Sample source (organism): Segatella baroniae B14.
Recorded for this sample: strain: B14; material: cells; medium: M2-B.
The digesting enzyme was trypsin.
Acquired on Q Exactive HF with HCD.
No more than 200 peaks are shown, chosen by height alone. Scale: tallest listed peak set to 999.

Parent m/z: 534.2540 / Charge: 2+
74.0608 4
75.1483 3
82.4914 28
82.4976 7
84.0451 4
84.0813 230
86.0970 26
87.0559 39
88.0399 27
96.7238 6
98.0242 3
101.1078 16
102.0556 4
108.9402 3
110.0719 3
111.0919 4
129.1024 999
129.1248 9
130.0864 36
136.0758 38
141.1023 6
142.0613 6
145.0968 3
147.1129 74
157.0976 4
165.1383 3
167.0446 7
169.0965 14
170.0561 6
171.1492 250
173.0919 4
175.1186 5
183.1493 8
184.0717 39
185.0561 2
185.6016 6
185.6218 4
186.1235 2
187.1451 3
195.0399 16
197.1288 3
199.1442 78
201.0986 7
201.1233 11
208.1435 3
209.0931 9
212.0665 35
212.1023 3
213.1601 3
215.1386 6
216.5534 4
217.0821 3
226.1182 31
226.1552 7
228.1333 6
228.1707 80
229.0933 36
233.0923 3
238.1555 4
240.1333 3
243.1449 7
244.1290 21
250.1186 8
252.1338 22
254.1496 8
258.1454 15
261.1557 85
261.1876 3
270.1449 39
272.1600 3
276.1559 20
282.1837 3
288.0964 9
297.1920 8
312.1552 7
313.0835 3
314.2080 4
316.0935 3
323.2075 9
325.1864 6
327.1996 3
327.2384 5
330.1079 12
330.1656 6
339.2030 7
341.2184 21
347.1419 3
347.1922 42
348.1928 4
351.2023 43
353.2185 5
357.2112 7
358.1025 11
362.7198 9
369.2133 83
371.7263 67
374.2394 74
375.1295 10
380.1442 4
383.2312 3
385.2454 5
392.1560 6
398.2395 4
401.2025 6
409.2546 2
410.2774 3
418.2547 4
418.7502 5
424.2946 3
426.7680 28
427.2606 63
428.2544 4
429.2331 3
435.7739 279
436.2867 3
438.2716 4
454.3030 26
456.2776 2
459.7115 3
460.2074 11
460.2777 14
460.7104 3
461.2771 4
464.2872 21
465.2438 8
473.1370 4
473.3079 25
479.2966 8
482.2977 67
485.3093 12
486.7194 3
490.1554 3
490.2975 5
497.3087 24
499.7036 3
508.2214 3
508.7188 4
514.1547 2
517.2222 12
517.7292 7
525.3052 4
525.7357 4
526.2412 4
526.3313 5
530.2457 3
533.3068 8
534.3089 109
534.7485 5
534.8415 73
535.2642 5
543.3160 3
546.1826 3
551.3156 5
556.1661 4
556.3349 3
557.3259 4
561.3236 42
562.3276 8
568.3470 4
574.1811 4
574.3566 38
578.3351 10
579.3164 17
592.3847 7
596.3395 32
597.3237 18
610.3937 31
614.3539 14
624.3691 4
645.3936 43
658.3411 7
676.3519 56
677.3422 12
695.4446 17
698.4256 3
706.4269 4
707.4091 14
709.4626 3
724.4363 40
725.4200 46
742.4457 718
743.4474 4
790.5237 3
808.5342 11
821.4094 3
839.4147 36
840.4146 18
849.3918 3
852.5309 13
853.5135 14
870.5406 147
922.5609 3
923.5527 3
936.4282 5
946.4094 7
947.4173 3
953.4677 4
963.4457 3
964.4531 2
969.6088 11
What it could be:
1) NNYDTLAEK (confidence 0.90)
Mods: none
Calculated monoisotopic mass: 1066.4931 Da
Mass error: +0.3 ppm
Cleavages seen: 7 of 8
Order not shown by the fragments: none
Fragment matches: 74.0608 imm T; 84.0451 imm E-H2O; 84.0813 imm K-NH3; 86.0970 imm L/I; 87.0559 a1; 88.0399 imm D; 101.1078 imm K; 102.0556 imm E; 129.1024 y1-H2O; 130.0864 y1-NH3; 136.0758 imm Y; 147.1129 y1; 201.0986 a2; 212.0665 b2-NH3; 229.0933 b2; 258.1454 y2-H2O; 272.1600 y5-H2O(2+); 276.1559 y2; 330.1656 y3-NH3; 347.1922 y3; 348.1928 y3+i; 375.1295 b3-NH3; 392.1560 b3; 460.2777 y4; 461.2771 y4+i; 490.1554 b4-NH3; 525.7357 precursor-NH3(2+); 526.2412 precursor-NH3(2+)+i; 543.3160 y5-H2O; 561.3236 y5; 562.3276 y5+i; 658.3411 y6-H2O; 676.3519 y6; 821.4094 y7-H2O; 839.4147 y7; 840.4146 y7+i; 936.4282 y8-NH3
Probable second peptide in the scan: VVKPATVLNK (2+, m/z 534.84): 199.1442 b2; 261.1557 y2; 327.2384 b3; 374.2394 y3; 424.2946 b4; 473.3079 y4; 574.3566 y5; 645.3936 y6; 695.4446 b7; 742.4457 y7; 808.5342 b8; 870.5406 y8; 969.6088 y9